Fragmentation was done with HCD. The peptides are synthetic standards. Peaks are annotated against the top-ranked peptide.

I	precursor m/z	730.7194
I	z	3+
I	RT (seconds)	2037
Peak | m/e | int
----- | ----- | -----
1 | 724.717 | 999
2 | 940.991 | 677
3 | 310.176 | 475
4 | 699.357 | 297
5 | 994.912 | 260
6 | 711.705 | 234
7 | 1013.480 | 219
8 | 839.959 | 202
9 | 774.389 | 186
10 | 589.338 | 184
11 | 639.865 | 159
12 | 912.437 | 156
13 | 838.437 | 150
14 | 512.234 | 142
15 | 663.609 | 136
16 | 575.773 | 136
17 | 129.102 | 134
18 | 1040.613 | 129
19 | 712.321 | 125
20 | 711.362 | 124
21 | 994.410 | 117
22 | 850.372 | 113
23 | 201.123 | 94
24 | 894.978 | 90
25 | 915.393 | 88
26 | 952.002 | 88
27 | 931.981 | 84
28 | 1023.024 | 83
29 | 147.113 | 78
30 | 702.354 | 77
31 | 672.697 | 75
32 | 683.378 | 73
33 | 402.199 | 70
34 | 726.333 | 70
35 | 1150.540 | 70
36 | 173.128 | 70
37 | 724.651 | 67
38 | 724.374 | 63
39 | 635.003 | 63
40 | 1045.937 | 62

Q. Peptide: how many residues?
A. Length: 20 residues.

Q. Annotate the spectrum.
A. y1 +K 147.11 | y2 +Y 310.18 | y4 +SD 512.23 | y6 +VD 726.33 | y8 +SV 912.44 | y9 +T 1013.48 | y10 +H 1150.54 | y10^2+ 575.77 | y14^2+ 774.39 | y15^2+ +K 838.44 | y16^2+ +L 894.98 | y17^2+ +N 952.00 | y17^3+ 635.00 | y18^3+ +L 672.70 | b4 402.20 | b10 1040.61 | b11^2+ +H 589.34 | b12^2+ +T 639.87 | b13^2+ +S 683.38 | b16^2+ +VVD 839.96 | b18^2+ +SD 940.99 | y1-H2O 129.10 | b18-H2O^2+ 931.98 | precursor-H2O^3+ 724.72 | int(SL-CO) 173.13 | int(SL) 201.12

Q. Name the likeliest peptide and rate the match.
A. SSLNLKGVQIHTSVVDSDYK (confident, 99%)